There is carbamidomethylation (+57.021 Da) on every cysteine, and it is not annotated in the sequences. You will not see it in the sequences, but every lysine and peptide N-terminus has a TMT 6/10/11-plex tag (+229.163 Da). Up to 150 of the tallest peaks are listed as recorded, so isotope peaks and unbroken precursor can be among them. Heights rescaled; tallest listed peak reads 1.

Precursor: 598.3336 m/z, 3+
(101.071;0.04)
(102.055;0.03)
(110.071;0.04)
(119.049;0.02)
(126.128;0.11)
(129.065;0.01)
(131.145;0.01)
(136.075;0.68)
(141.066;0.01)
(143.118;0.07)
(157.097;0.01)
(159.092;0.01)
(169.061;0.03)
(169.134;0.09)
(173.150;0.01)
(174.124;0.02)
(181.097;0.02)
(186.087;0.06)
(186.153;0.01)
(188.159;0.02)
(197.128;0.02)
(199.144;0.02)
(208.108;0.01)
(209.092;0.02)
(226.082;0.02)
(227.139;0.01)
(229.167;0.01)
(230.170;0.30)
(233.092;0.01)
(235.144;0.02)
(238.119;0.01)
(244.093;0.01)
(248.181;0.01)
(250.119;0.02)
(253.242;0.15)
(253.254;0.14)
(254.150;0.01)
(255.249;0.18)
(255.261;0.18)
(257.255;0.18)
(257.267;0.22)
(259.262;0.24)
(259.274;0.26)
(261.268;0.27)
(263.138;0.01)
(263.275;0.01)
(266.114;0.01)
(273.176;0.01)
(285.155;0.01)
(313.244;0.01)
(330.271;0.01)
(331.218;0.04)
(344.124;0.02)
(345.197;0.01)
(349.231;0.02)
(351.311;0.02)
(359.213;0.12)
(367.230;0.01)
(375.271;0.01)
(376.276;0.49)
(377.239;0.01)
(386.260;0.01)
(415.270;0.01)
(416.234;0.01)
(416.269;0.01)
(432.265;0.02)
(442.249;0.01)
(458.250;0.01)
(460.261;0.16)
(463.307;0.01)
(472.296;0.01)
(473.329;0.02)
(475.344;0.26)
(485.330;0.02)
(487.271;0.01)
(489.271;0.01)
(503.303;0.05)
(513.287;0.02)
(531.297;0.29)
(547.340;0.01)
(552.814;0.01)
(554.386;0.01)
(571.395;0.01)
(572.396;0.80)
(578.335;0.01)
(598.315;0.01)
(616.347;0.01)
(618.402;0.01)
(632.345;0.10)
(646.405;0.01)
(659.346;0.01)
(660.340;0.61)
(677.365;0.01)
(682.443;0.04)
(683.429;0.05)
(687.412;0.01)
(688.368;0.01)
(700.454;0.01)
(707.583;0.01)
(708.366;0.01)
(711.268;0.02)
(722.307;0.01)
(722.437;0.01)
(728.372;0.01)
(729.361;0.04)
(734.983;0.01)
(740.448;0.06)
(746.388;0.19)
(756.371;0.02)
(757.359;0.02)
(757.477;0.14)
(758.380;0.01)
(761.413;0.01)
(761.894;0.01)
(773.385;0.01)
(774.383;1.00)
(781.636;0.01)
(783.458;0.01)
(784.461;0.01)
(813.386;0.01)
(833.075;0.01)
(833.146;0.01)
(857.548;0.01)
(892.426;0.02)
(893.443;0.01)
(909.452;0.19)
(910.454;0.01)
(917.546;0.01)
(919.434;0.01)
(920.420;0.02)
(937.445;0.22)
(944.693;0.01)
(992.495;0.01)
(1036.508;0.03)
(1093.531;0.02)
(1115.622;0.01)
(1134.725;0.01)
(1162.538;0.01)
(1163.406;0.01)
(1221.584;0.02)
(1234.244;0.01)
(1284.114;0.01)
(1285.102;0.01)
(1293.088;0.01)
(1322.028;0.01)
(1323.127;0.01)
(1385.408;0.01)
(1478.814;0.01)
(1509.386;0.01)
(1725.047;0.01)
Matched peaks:
101.071,imm. Q
102.055,imm. E
126.128,tag reporter
131.145,tag reporter
136.075,imm. Y
157.097,internal-VG
169.134,internal-PV-CO
186.087,internal-GQ
197.128,internal-PV
226.082,internal-EN-H2O
230.170,cleaved tag
235.144,internal-YV-CO
244.093,internal-EN
263.138,internal-YV
285.155,internal-VGQ
331.218,a1
359.213,b1
376.276,y1
432.265,a2
442.249,b2-H2O
460.261,b2
475.344,y2
503.303,a3
513.287,b3-H2O
531.297,b3
554.386,y3-H2O
572.396,y3
632.345,a4
660.340,b4
682.443,y4-H2O
683.429,y4-NH3
700.454,y4
740.448,y5-NH3
746.388,a5
756.371,b5-H2O
757.359,b5-NH3
757.477,y5
774.383,b5
909.452,a6
910.454,a6 iso1
919.434,b6-H2O
920.420,b6-NH3
937.445,b6
1036.508,b7
1093.531,b8
1221.584,b9
Plausible peptides:
1) ETAENYVGQPVK (99%)
Modified residues: only the fixed ones
Elemental formula: C74[13C]8H131N17[15N]2O25
Theoretical neutral mass: 1791.9773 Da
Precursor mass error: +1.0 ppm
Cleavages seen: 11 of 11
Order not fixed by the main ion series: none

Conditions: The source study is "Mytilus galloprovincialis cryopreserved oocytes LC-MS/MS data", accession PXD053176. Organism of origin: Mytilus galloprovincialis. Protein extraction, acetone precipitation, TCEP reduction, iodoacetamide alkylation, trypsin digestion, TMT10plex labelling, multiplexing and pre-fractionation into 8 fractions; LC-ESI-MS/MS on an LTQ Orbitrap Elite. Sample details: material: oocytes; multiplexed conditions: seawater control, DMSO 1.5 M, ethylene glycol 1.5 M, each cryoprotectant with flash freezing or monitored slow freezing; fraction: 3. Digestion protease: trypsin. The measurements were made on LTQ Orbitrap Elite.